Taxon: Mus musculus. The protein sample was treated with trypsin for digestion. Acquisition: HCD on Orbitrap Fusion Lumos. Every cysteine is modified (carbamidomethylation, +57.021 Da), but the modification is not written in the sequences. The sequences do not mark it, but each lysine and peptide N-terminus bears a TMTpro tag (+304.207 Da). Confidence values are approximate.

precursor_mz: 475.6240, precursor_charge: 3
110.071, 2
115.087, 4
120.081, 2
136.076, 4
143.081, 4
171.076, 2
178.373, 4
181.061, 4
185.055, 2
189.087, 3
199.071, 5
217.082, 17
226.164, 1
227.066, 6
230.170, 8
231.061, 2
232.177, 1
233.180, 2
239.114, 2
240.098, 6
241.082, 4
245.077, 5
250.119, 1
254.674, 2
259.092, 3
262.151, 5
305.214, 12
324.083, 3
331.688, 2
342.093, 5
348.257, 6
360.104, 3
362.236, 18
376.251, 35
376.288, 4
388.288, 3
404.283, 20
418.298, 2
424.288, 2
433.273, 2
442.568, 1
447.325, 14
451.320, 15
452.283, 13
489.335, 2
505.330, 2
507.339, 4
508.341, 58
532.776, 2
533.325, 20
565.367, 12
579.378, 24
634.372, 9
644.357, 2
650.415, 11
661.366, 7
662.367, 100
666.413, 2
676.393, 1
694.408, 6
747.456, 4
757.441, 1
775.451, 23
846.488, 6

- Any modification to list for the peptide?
  The answer is no.

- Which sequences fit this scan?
  VEEIAAGK (confidence 0.99)

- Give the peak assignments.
  115.087: int. AA-CO
143.081: int. AA
226.164: y(1)++
241.082: int. EE-H2O
254.674: y(2)++
259.092: int. EE
305.214: cleaved tag
376.288: a(1)
404.283: b(1)
451.320: y(1)
505.330: a(2)
508.341: y(2)
533.325: b(2)
579.378: y(3)
634.372: a(3)
644.357: b(3)-H2O
650.415: y(4)
662.367: b(3)
747.456: a(4)
757.441: b(4)-H2O
775.451: b(4)
846.488: b(5)

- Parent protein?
  Large ribosomal subunit protein eL20 (Rpl18a, P62717), residues 129 to 136.

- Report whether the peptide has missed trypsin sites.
  Zero missed sites.